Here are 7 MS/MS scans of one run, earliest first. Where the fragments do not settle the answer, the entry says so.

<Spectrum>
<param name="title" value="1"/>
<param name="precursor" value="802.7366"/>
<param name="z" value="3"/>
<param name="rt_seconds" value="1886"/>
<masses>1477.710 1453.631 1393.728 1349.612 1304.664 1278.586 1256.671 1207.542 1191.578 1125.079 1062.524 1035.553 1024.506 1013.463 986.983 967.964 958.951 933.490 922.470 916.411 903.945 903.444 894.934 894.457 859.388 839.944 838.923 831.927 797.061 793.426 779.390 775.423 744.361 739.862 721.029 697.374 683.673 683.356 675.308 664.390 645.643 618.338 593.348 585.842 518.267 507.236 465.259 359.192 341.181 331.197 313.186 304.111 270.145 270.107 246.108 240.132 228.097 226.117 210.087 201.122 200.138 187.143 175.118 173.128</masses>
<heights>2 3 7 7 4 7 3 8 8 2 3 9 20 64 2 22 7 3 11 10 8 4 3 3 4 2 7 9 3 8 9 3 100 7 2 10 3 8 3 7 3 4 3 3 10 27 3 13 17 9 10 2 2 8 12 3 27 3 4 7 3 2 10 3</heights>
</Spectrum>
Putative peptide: ASSLIEEAKKAAGHPGDPESQQR
Reliability: very strong, 99%
Mods: none; Chemical formula: C100H164N32O37; Theoretical neutral mass: 2405.1935 Da; Protein's organism: Homo sapiens
Peak annotations: 173.128 is int. SL-CO; 175.118 is y1; 200.138 is int. AK; 201.122 is int. SL; 228.097 is b3-H2O; 246.108 is b3; 270.107 is int. PGD; 331.197 is a4; 341.181 is b4-H2O; 359.192 is b4; 507.236 is y9++; 518.267 is y4; 675.308 is y13++; 697.374 is b14++; 744.361 is y6; 797.061 is precursor-NH3+++; 831.927 is b17++; 838.923 is y16++; 859.388 is y7; 894.934 is y17-NH3++; 903.444 is y17++; 903.945 is y17++ M+1; 916.411 is y8; 958.951 is y18-H2O++; 967.964 is y18++; 1013.463 is y9; 1024.506 is y19++; 1207.542 is y11; 1256.671 is b13; 1278.586 is y12; 1349.612 is y13; 1393.728 is b14; 1477.710 is y14

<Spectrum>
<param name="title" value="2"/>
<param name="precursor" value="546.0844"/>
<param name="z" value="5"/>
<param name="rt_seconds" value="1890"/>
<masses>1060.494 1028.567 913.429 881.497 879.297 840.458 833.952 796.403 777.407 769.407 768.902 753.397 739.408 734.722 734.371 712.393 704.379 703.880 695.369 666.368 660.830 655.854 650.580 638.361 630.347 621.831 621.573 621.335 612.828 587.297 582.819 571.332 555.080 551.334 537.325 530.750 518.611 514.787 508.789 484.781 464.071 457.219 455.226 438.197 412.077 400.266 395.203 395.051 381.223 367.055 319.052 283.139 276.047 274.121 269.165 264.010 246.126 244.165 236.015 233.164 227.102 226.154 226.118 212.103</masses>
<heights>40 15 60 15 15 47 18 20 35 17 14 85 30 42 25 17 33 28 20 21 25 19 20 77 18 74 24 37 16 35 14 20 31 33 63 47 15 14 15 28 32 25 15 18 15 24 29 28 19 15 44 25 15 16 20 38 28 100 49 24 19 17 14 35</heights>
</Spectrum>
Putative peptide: KDPNAPKRPPSAFFLFC(+57.02)SEHRPK
Reliability: very strong, 99%
Mods: carbamidomethylation on C17; Chemical formula: C124H188N36O32S; Theoretical neutral mass: 2725.3911 Da; Protein's organism: Homo sapiens
Peak annotations: 212.103 is int. PN; 226.118 is b2-H2O; 226.154 is y2-H2O; 227.102 is b2-NH3; 244.165 is y2; 269.165 is y4++; 283.139 is int. PNA; 400.266 is y3; 438.197 is b4-NH3; 455.226 is b4; 457.219 is y7++; 518.611 is b14+++; 530.750 is y8++; 537.325 is y4; 587.297 is y9++; 621.335 is b12-H2O++; 621.831 is b12-NH3++; 630.347 is b12++; 660.830 is y10++; 666.368 is y5; 695.369 is b13-NH3++; 703.880 is b13++; 704.379 is b13++ M+1; 734.371 is y11++; 753.397 is y6; 768.902 is b14-NH3++; 769.407 is b14-NH3++ M+1; 777.407 is b14++; 833.952 is b15++; 913.429 is y7; 1060.494 is y8

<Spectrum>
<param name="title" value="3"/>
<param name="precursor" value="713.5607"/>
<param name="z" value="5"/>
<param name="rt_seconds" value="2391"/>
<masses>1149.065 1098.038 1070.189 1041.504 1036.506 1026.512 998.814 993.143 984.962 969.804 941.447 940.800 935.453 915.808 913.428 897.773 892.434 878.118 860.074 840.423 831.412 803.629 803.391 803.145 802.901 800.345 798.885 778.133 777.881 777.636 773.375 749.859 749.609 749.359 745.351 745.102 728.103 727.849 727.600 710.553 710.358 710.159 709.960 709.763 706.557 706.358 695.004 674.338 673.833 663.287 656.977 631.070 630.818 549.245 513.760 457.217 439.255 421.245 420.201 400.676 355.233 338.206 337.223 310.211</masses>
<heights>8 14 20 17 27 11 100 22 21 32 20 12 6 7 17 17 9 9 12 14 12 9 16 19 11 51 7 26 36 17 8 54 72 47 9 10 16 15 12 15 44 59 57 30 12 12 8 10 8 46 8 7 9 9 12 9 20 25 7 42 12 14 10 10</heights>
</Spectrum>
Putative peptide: QLLTLSSELSQARDENKRTHNDIIHNENMR via the M+1 peak
Reliability: strong, 85%
Other contenders: anything else - very weak, 15%
Mods: none; Chemical formula: C146H244N50O52S; Theoretical neutral mass: 3561.7706 Da; Protein's organism: Homo sapiens
Peak annotations: 337.223 is b3-H2O; 338.206 is b3-NH3; 355.233 is b3; 400.676 is y6++; 420.201 is y3; 439.255 is b4-NH3; 457.217 is y7++; 513.760 is y8++; 549.245 is y4; 663.287 is y5; 709.763 is precursor-H2O^5; 709.960 is precursor-NH3^5; 710.159 is precursor-NH3^5 M+1; 710.358 is precursor-NH3^5 M+2; 710.553 is precursor-NH3^5 M+3; 800.345 is y6; 860.074 is y21+++; 897.773 is y22+++; 913.428 is y7; 969.804 is y24+++; 998.814 is y25+++; 1026.512 is y8; 1036.506 is y26+++; 1070.189 is y27+++

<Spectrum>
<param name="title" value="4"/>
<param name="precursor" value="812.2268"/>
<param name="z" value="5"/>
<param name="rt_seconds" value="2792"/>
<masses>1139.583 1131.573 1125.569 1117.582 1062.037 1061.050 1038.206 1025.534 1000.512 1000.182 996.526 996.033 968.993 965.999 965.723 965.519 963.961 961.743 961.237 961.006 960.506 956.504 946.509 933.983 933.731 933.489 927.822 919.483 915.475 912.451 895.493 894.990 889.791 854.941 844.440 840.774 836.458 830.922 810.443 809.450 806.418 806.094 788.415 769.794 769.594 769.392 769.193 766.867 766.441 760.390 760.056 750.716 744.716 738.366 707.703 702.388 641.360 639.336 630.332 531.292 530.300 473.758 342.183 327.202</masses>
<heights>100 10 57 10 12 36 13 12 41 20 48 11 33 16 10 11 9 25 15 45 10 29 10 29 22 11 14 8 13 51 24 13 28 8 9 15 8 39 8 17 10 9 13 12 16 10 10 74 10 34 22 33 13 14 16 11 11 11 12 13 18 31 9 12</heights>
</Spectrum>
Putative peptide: VVQGKEPAHLMSLFGGKPMIIYKGGTSREGGQTAPASTR
Reliability: strong, 90%
Mods: none; Chemical formula: C177H290N52O53S2; Theoretical neutral mass: 4056.1037 Da; Protein's organism: Homo sapiens
Peak annotations: 327.202 is b3; 342.183 is int. PMI; 473.758 is b9++; 530.300 is b10++; 531.292 is y5; 630.332 is b12-H2O++; 639.336 is b12++; 641.360 is b6; 738.366 is y15++; 760.056 is y22+++; 760.390 is y22+++ M+1; 766.867 is y16++; 809.450 is b8; 830.922 is y17++; 840.774 is y25+++; 889.791 is y26+++; 912.451 is y18++; 946.509 is b9; 956.504 is y28+++; 968.993 is y19++; 1000.182 is y29+++; 1000.512 is y29+++ M+1; 1025.534 is y20++; 1139.583 is y22++

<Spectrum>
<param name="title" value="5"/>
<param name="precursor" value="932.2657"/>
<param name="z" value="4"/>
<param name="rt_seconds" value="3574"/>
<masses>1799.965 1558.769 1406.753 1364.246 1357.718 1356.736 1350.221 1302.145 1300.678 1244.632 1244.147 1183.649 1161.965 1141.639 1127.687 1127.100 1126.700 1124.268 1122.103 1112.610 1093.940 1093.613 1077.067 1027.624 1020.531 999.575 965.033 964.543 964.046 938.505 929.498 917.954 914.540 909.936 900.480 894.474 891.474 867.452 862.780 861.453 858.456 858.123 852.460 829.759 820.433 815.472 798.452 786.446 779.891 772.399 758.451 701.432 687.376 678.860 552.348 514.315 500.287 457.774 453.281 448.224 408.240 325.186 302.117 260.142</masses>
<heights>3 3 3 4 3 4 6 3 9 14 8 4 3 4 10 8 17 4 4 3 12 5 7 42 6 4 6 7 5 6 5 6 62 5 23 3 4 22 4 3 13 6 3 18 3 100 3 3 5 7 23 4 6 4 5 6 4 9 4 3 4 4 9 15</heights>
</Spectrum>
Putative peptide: STMKPVQKVLEDSDLKKSDIDEIVLVGGSTRIPK
Reliability: strong, 90%
Mods: none; Chemical formula: C162H281N43O54S; Theoretical neutral mass: 3725.0285 Da; Protein's organism: Homo sapiens
Peak annotations: 260.142 is int. MK; 302.117 is b3-H2O; 325.186 is int. PVQ; 408.240 is y8++; 448.224 is b4; 453.281 is int. KPVQ; 457.774 is y9++; 500.287 is b9++; 514.315 is y10++; 552.348 is int. PVQKV; 678.860 is b12++; 701.432 is y6; 758.451 is y7; 772.399 is b7; 779.891 is b14++; 798.452 is y8-NH3; 815.472 is y8; 829.759 is b22+++; 867.452 is b23+++; 891.474 is b16-H2O++; 914.540 is y9; 964.046 is y18++; 964.543 is b17++; 999.575 is b9; 1027.624 is y10; 1093.613 is y30+++; 1093.940 is y30+++ M+1; 1122.103 is b20++; 1126.700 is y11; 1244.147 is b22++; 1300.678 is b23++; 1350.221 is b24++; 1356.736 is b12; 1364.246 is y25++; 1406.753 is b25++; 1558.769 is b14; 1799.965 is b16

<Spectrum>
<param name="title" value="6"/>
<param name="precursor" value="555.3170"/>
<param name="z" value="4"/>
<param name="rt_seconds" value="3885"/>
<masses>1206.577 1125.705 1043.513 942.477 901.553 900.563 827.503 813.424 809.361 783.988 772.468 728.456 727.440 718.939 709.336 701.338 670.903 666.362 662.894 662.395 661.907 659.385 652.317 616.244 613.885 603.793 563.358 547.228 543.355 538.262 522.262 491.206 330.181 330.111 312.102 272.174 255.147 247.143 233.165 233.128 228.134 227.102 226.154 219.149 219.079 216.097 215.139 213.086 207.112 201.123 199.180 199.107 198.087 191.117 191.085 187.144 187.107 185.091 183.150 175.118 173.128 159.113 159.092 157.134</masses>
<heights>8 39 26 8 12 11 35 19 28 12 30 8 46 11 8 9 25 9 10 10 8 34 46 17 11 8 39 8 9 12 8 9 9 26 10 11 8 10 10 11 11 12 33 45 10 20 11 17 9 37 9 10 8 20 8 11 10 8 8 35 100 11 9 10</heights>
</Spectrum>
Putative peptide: QSMAFSILNTPKKLGNSLLR
Reliability: very strong, 99%
Mods: none; Chemical formula: C98H168N28O28S; Theoretical neutral mass: 2217.2304 Da; Protein's organism: Homo sapiens
Peak annotations: 175.118 is y1; 198.087 is b2-H2O; 216.097 is b2; 330.111 is b3-NH3; 547.228 is b5-H2O; 563.358 is y10++; 613.885 is y11++; 659.385 is y6; 661.907 is y12-H2O++; 662.395 is y12-NH3++; 662.894 is y12-NH3++ M+1; 670.903 is y12++; 718.939 is y13-NH3++; 727.440 is y13++; 772.468 is y7; 783.988 is y14++; 827.503 is y15++; 900.563 is y8; 1125.705 is y10

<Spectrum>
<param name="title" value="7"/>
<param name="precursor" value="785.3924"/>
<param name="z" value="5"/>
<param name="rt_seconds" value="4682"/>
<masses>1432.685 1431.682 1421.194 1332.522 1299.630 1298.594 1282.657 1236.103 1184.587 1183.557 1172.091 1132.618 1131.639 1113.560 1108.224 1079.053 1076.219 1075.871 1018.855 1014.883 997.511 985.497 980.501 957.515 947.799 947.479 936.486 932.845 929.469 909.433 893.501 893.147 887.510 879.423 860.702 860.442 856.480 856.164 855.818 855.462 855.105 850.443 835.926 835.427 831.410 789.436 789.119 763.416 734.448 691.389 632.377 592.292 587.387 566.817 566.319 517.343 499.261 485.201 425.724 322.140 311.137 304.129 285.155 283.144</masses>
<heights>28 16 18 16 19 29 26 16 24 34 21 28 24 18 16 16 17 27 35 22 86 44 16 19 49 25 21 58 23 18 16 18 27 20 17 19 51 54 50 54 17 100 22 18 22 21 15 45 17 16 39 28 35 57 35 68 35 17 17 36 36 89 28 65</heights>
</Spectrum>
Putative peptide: SSFYVNGLTLGGQKC(+57.02)SVIRDSLLQ(+0.98)DGEFSMDLRTK
Reliability: weak, 50%
Other contenders: SSFYVN(+0.98)GLTLGGQKC(+57.02)SVIRDSLLQDGEFSMDLRTK - very weak, 20%; SSFYVNGLTLGGQKC(+57.02)SVIRDSLLQDGEFSMDLRTK via the M+1 peak - very weak, 10%; SSFYVNGLTLGGQ(+0.98)KC(+57.02)SVIRDSLLQDGEFSMDLRTK - very weak, 10%
Protein's organism: Homo sapiens
Peak annotations, assuming the first: 283.144 is int. FY-CO; 285.155 is int. NGL; 304.129 is b3-H2O; 311.137 is int. FY; 322.140 is b3; 425.724 is y7++; 485.201 is b4; 499.261 is y8++; 517.343 is y4; 592.292 is y10++; 632.377 is y5; 763.416 is y6; 850.443 is y7; 947.479 is b18-H2O++; 947.799 is y25+++; 980.501 is y8-NH3; 985.497 is y26+++; 997.511 is y8; 1075.871 is y29+++; 1183.557 is y10; 1236.103 is y21++; 1298.594 is y11; 1421.194 is y25++

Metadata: The biological source of the sample is Homo sapiens. Conditions of this sample: clinical group: rheumatoid arthritis; material: CD14+ monocytes; method: LC-MS/MS Q Exactive. The proteins were cleaved with trypsin. Fragmentation | HCD.